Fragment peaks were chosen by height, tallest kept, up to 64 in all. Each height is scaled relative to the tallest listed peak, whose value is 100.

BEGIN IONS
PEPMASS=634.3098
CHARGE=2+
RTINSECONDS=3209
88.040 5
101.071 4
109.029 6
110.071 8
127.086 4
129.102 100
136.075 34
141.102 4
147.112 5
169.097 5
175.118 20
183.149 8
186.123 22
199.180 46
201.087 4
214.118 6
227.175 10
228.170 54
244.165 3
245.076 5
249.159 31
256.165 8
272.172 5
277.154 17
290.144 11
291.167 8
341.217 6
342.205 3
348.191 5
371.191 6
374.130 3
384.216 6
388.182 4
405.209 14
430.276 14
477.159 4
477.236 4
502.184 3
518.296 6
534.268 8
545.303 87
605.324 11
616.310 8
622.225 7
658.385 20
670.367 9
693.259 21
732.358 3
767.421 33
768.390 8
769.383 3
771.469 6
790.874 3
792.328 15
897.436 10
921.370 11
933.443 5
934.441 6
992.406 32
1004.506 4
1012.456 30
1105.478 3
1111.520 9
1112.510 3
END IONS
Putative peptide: (cam)-VVDEYSLNSGK (prob. 90%)
Modified residues: carbamidomethylation on the N-terminus; Bonds covered: 9 of 10; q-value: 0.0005; Protein: Hexokinase-1 (Hk1, P17710); Neutral mass: 1266.605 Da
What each peak is:
ion	m/z
Imm-D	88.04
a1	129.10
Imm-Y	136.08
y1	147.11
y2-H2O	186.12
a2	228.17
b2	256.17
y3	291.17
b3	371.19
y4-NH3	388.18
y4	405.21
y5	518.30
y6	605.32
y7	768.39
y8	897.44
y9	1012.46
y10	1111.52

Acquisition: The sample material stems from Mus musculus. The sample: genotype: wild type. Enzymatic digestion was performed using trypsin. The peptide ions were fragmented by HCD; the mass spectrometer was Q Exactive Plus.